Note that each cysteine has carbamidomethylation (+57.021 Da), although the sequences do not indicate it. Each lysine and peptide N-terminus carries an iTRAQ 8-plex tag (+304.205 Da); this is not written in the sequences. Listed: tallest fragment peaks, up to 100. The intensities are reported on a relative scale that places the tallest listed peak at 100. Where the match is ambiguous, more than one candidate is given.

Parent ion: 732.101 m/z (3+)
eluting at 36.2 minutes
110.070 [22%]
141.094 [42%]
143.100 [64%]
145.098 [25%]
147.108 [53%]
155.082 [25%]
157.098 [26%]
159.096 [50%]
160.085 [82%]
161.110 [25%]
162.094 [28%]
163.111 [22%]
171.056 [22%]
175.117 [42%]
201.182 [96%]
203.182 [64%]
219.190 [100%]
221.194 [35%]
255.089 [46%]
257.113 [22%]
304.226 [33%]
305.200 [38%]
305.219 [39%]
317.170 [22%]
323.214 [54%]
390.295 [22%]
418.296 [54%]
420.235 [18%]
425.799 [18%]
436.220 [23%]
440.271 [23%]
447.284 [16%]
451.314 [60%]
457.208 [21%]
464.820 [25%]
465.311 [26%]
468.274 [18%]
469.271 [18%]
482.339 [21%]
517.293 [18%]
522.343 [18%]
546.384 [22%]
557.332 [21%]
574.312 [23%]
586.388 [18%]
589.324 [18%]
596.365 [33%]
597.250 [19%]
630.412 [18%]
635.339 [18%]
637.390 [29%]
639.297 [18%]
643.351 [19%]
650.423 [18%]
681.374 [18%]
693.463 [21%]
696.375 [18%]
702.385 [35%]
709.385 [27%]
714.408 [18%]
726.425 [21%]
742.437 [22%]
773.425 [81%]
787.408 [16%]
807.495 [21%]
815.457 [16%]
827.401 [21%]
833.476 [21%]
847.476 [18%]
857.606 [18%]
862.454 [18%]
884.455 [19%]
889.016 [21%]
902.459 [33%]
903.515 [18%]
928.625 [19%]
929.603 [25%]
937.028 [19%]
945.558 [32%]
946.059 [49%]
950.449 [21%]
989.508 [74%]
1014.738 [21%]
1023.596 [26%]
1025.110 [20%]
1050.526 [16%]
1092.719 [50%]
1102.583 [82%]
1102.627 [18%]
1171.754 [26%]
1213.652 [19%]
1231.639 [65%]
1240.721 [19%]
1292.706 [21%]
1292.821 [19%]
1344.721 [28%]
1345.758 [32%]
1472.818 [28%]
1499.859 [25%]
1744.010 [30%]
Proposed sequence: LKLELSEAQQSALR
How sure: very strong, 99%
Molecular formula: C82[13C]14H168N26[15N]2O29
Monoisotopic mass: 2193.2942 Da
Matched intensity: 25%
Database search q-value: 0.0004
Measured neutral mass: 2193.281 Da
Annotation: 175.12 y1 | 702.39 y6 | 773.43 y7 | 902.46 y8 | 989.51 y9 | 1102.58 y10 | 1231.64 y11 | 1344.72 y12 | 889.02 y13++ | 418.30 b1 | 425.80 b2++ | 482.34 b3++ | 1092.72 b4 | 1292.82 b6 | 884.46 y8-H2O | 945.56 b12-NH3++ | 390.30 a1 | 726.43 precursor-NH3+++ | 946.06 b12-NH3++ 13C

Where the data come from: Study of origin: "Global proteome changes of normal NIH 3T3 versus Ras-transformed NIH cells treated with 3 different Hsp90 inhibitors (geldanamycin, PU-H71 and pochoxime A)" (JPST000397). The sample originates from Mus musculus. Recorded for this sample: material: cultured fibroblast cells; time: 24 h treatment; medium: DMEM with 10% fetal bovine serum; mixed in run: normal NIH-3T3 and Ras-transformed NIH-3T3 cells treated with vehicle (DMSO), geldanamycin, PU-H71 or pochoxime A. Proteolytic enzyme: trypsin. For these measurements the instrument was TripleTOF 5600.